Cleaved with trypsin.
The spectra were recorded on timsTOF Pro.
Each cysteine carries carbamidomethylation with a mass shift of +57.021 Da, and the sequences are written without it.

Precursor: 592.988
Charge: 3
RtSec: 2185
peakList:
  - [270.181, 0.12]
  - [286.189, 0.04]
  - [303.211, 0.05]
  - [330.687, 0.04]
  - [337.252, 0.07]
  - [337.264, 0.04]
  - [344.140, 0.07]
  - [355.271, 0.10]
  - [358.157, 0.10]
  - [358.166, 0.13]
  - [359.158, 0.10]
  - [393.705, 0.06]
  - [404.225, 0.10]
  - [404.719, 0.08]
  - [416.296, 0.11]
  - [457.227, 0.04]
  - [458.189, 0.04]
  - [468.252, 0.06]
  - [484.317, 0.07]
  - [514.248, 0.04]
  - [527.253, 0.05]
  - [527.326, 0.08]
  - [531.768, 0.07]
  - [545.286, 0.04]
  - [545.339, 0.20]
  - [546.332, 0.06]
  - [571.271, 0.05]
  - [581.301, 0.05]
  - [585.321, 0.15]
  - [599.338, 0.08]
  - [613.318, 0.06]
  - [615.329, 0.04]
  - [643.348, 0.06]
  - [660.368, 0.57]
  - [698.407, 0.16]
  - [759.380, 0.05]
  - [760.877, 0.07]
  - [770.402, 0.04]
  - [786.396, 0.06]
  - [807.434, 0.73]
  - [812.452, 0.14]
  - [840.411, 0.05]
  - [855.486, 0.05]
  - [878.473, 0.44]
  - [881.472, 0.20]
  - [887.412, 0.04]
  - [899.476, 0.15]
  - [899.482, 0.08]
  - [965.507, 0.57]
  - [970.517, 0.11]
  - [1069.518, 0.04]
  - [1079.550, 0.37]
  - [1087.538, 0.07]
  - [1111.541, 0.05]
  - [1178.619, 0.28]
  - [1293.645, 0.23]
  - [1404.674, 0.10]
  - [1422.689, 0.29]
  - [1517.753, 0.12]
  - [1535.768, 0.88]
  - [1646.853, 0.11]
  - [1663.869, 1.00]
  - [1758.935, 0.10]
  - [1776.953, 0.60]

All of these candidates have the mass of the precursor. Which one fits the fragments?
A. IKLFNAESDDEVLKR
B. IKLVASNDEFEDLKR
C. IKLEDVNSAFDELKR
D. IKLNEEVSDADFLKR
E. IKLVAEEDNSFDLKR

Best fit: C

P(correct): 99%
Assignments: y_14 1663.87 | y_13 1535.77 | y_6 807.43 | precursor 1776.95 | y_5 660.37 | y_8 965.51 | y_7 878.47 | y_9 1079.55 | y_12 1422.69 | y_10 1178.62 | y_11 1293.65 | y_4 545.34 | b_8-H2O 881.47 | b_6 698.41 | b_7 812.45 | y_13-H2O 1517.75 | b_9 970.52 | y_3 416.30 | y_14-NH3 1646.85 | y_12-H2O 1404.67 | y_6²⁺ 404.23 | b_3 355.27 | b_8 899.48 | y_4-H2O 527.33 | b_5 599.34 | y_9-NH3²⁺ 531.77 | b_4 484.32 | y_5-NH3 643.35 | y_10-NH3²⁺ 581.30 | y_13-H2O²⁺ 759.38 | y_2 303.21 | int. LEDV 457.23 | y_5²⁺ 330.69 | b_3-H2O 337.26 | y_2-NH3 286.19 | int. EDVN 458.19